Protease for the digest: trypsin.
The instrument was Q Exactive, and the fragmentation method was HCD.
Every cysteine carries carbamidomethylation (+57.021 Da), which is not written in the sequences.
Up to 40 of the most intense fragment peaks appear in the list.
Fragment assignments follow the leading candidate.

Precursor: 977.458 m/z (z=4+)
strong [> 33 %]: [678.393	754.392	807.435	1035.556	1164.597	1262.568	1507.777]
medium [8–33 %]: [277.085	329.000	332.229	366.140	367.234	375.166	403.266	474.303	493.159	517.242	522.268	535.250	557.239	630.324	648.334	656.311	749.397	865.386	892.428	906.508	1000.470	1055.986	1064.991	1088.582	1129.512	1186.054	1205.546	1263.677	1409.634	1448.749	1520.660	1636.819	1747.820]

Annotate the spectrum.
332.229 = y3; 403.266 = y4; 474.303 = y5; 678.393 = y7; 807.435 = y8; 906.508 = y9; 1035.556 = y10; 1164.597 = y11; 1507.777 = y14; 754.392 = y14(2+); 1636.819 = y15; 892.428 = y16(2+); 1000.470 = y18(2+); 1064.991 = y19(2+); 1129.512 = y20(2+); 1186.054 = y21(2+); 535.250 = b6; 648.334 = b7; 865.386 = b9; 1055.986 = y19-H2O(2+); 517.242 = b6-H2O; 630.324 = b7-H2O; 277.085 = EM[Oxidation] internal; 493.159 = ESEM[Oxidation] internal

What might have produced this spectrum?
{"AASSFALGCPAM[Oxidation]GAEVLEESEM[Oxidation]EPFVEEVEGFAAGKK": 0.99}

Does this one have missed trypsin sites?
It contains 1, located after K36.

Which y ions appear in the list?
y3, y4, y5, y7, y8, y9, y10, y11, y14, y15, y16, y18, y19, y20 and y21.

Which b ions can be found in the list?
b6, b7 and b9.

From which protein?
Flavodoxin (ROSINTL182_08617, C7GFB2), residues 59 to 95 (other genes whose proteins hold it: 1).